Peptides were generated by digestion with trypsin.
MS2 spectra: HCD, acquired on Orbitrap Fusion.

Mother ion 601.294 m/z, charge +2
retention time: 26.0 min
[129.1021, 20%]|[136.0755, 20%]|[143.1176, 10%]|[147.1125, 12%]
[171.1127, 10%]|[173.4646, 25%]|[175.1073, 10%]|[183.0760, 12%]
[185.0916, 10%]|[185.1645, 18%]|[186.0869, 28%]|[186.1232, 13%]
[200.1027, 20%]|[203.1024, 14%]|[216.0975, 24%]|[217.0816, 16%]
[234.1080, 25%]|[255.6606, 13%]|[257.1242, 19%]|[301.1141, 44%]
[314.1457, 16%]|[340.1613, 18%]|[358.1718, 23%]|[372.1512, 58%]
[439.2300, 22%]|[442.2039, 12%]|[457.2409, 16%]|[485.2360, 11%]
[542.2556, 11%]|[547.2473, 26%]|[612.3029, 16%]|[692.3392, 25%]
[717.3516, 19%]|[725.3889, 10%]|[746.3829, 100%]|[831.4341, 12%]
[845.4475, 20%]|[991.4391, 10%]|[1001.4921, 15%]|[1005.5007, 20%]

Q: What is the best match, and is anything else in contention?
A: DGQAIGIGAGQQS
Confidence: 99%

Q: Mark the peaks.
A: b4 372.1512 | b3 301.1141 | int(GAG) 186.0869 | y6 547.2473 | y2 234.1080 | y2-H2O 216.0975 | int(GQA) 257.1242 | y8 717.3516 | y2-NH3 217.0816 | a5 457.2409 | int(GQQ) 314.1457 | b5 485.2360 | b6 542.2556

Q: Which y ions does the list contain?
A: y2, y6 and y8.

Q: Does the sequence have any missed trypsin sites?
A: No.

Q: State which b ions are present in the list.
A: b3, b4, b5 and b6.

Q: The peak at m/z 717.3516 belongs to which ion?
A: The ion at m/z 717.3516 is y8, corresponding to the last 8 residues (GIGAGQQS), charge 1+.